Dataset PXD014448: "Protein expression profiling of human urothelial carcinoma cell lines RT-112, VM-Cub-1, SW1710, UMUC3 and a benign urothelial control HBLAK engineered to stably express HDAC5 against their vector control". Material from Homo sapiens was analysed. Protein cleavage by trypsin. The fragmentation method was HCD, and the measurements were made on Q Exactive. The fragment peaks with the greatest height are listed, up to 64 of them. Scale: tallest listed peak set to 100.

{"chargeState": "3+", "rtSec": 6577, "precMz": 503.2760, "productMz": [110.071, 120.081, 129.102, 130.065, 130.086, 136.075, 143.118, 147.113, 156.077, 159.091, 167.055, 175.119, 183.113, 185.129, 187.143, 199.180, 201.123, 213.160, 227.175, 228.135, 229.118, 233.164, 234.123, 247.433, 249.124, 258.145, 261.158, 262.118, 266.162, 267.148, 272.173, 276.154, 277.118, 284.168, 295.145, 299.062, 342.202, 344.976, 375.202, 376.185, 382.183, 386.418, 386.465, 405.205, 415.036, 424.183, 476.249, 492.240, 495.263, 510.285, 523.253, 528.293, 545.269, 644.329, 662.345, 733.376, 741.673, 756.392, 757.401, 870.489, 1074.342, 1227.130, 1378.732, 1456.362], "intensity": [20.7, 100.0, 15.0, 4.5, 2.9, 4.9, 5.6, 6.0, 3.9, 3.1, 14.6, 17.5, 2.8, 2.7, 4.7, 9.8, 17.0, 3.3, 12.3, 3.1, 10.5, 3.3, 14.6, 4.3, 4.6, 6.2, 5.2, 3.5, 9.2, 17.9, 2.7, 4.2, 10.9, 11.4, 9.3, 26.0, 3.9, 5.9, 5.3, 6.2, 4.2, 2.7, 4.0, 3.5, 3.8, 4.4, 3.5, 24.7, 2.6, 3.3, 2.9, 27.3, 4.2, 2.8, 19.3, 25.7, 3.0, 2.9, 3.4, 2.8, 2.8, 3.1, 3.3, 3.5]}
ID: NFLTSLVAGLSTER
Confidence: near certain, 99%
Next best: none
Formula: C66H110N18O22
Calculated mass: 1506.8042 Da
Error: +1.3 ppm
Intensity explained: 40%
Taxon: Homo sapiens
Observed mass: 1506.806 Da
Fragment ions: 120.08 immonium F, 175.12 y1, 228.14 internal-VAG, 234.12 a2, 258.15 internal-GLS, 262.12 b2, 375.20 b3, 405.21 y3, 476.25 b4, 492.24 y4, 545.27 b5-H2O, 644.33 y6-H2O, 662.35 y6, 733.38 y7